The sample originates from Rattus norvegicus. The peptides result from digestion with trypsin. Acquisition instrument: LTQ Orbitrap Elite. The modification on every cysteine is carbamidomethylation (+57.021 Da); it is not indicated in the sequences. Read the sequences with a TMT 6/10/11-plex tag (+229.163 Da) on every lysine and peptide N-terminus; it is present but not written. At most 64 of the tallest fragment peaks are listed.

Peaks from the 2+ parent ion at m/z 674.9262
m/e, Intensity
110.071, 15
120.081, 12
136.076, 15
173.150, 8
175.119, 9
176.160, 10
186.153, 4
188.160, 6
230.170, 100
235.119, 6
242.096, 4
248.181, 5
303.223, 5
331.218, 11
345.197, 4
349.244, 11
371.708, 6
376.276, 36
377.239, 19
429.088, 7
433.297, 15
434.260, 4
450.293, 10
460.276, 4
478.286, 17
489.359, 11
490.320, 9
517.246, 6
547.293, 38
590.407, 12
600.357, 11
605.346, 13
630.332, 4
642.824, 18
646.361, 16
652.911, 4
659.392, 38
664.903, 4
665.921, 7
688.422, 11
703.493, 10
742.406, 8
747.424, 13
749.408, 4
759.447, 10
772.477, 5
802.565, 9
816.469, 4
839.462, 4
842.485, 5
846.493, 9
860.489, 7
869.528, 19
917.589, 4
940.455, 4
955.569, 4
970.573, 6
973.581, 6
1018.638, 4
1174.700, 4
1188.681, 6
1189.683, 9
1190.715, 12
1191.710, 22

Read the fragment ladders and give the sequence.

The neutral mass is 1347.838 Da for the 2+ precursor at m/z 674.9262.

y ladder, read from the C-terminal end, beginning with water plus a proton (19.018):
y1 376.276: +357.258 = K(+229.16)
y2 489.359: +113.083 = L/I
y3 590.407: +101.048 = T
y4 703.493: +113.086 = L/I
y5 802.565: +99.072 = V
y6 917.589: +115.024 = D
y7 1018.638: +101.049 = T
Spacing between the final y ion and MH+: 330.21 = T with the terminal +229.16

b ions, from the N-terminus, starting at a proton (1.007):
b1 331.218: +330.211 = T with the terminal +229.16
b3 547.293: +216.075 = a gap, perhaps D + T, or E + S
b4 646.361: +99.068 = V
b5 759.447: +113.086 = L/I
b6 860.489: +101.042 = T
b7 973.581: +113.092 = L/I
Spacing between the final b ion and MH+ minus water: 357.25 = K(+229.16)

The sequence assigned to this spectrum is TTDVLTIK, and its computed mass is 1347.838 Da. The ladders do not distinguish L from I.

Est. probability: 99%
Assigned peaks: 376.276 = y1, 489.359 = y2, 590.407 = y3, 703.493 = y4, 802.565 = y5, 917.589 = y6, 1018.638 = y7, 331.218 = b1, 547.293 = b3, 646.361 = b4, 759.447 = b5, 860.489 = b6, 973.581 = b7, 450.293 = y6-18(2+), 842.485 = b6-18, 955.569 = b7-18, 303.223 = a1, 665.921 = precursor-18(2+), 230.170 = cleaved tag